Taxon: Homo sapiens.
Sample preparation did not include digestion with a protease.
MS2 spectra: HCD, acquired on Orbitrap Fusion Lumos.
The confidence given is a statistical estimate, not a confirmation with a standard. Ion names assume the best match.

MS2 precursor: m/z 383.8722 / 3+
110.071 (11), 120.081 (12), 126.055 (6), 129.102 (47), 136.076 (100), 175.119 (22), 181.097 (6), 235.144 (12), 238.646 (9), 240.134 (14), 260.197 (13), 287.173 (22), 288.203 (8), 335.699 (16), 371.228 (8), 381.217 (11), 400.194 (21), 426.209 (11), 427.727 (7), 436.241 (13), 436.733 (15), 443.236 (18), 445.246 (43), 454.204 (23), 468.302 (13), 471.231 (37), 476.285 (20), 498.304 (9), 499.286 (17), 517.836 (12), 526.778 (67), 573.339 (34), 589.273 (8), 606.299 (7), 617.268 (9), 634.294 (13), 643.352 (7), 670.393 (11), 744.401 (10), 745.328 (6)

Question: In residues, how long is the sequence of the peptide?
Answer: It contains 9 residues.

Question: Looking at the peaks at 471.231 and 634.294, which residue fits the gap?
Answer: Peak-to-peak difference 163.063; matches tyrosine (Y), residue mass 163.063.

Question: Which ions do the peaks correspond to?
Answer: 260.197 (y(2)), 400.194 (b(3)), 471.231 (b(4)), 634.294 (b(5)), 371.228 (y(3)-NH3), 498.304 (y(4)-H2O), 499.286 (y(4)-NH3), 454.204 (b(4)-NH3), 617.268 (b(5)-NH3), 745.328 (b(6)-NH3), 443.236 (a(4)), 606.299 (a(5)), 136.076 (Y immonium)

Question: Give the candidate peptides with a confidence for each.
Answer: QRDAYQQKL (99%)